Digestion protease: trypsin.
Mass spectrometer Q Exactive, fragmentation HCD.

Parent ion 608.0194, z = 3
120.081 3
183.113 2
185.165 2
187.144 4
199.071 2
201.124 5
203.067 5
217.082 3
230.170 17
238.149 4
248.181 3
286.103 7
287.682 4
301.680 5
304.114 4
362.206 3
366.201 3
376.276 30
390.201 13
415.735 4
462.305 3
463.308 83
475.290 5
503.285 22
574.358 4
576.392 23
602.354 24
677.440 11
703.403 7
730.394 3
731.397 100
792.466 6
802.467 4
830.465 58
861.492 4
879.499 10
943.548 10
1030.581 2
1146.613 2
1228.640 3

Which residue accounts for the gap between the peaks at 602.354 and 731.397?
Observed 129.043, residue mass 129.043, matched to glutamate (E).

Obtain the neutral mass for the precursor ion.
Multiplying (m/z − 1.00728) by 3 gives a neutral mass of 1821.036 Da.

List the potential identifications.
  (+229.16)-C(+57.02)IVEVISDTLSK(+229.16) (0.99)

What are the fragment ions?
731.40 -> b4+; 463.31 -> y2+; 830.47 -> b5+; 376.28 -> y1+; 602.35 -> b3+; 576.39 -> y3+; 503.29 -> b2+; 230.17 -> whole tag; 390.20 -> b1+; 677.44 -> y4+; 879.50 -> y6+; 943.55 -> b6+; 286.10 -> internal SDT-H2O; 703.40 -> a4+; 792.47 -> y5+; 475.29 -> a2+; 201.12 -> internal IS; 203.07 -> internal SD; 861.49 -> y6-H2O+; 304.11 -> internal SDT; 802.47 -> a5+; 574.36 -> a3+; 217.08 -> internal DT; 1228.64 -> b9-H2O+; 362.21 -> a1+; 199.07 -> internal DT-H2O; 1030.58 -> b7+; 183.11 -> internal IS-H2O

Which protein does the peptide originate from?
Chromogranin-A (CHGA, P10645), residues 35 to 46.